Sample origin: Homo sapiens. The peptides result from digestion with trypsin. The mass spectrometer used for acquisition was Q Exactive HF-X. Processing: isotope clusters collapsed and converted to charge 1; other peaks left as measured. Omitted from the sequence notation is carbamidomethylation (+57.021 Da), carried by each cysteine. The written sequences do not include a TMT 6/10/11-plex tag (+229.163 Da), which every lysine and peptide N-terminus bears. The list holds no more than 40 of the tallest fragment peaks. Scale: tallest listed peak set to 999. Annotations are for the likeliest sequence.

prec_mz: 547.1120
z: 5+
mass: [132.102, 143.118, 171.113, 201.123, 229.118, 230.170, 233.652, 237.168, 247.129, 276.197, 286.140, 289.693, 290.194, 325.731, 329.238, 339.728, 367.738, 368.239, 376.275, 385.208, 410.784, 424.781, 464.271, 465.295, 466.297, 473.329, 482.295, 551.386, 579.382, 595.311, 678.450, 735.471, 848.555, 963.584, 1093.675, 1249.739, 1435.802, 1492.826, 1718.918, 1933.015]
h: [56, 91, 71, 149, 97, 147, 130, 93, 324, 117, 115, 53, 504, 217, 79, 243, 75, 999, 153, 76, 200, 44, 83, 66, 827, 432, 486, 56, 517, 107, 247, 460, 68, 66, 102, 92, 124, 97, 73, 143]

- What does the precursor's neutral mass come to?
  With 1.00728 as the proton mass, (m/z − 1.00728) × 5 = 2730.524 Da.

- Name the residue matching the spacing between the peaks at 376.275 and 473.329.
  The two peaks differ by 97.054; this matches proline (P), residue mass 97.053.

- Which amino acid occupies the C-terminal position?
  Lysine [K].

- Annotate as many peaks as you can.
  m/z 376.28: y1 +K
m/z 473.33: y2 +P
m/z 237.17: y2^2
m/z 464.27: b2 +FS
m/z 595.31: b3 +M
m/z 1249.74: b7
m/z 1435.80: b9 +GE
m/z 1492.83: b10 +G
m/z 1718.92: b12 +PE
m/z 1933.02: b14 +VD
m/z 230.17: cleaved tag

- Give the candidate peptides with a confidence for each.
  FSMPSLKGEGPEVDVNLPK
How sure: high

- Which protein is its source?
  Neuroblast differentiation-associated protein AHNAK (AHNAK, Q09666), residues 1134 to 1152.

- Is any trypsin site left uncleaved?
  The chain stayed uncut after K7, which makes 1.